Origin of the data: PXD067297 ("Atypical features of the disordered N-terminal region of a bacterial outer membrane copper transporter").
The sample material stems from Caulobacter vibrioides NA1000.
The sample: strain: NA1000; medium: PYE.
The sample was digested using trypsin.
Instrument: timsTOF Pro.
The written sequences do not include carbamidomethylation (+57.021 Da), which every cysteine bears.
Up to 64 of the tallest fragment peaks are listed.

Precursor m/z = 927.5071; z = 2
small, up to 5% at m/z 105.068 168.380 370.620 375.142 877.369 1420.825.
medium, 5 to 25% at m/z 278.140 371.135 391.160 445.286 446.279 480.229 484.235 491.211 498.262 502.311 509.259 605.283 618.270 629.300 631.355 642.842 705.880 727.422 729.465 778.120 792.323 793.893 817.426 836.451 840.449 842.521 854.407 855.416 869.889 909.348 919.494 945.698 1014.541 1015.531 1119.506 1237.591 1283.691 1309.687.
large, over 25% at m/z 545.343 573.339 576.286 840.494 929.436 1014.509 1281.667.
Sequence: IALFQPGIPQNVGACIR
Certainty: very likely
Calculated mass: 1852.9982 Da | Bond coverage: 5 of 16 | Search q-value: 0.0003 | From protein: tRNA (cytidine(34)-2'-O)-methyltransferase (trmL, A0A0H3C4U6) | Species: Caulobacter vibrioides | Observed mass: 1853.000 Da | Order not fixed by the main ion series: I1-F4, P6-G7, P9-V12, G13-R17
Annotation: b5 = 573.34, b8 = 840.49, y5 = 576.29, y12 = 1281.67, y9 = 1014.51, a5 = 545.34, b4 = 445.29, b7 = 727.42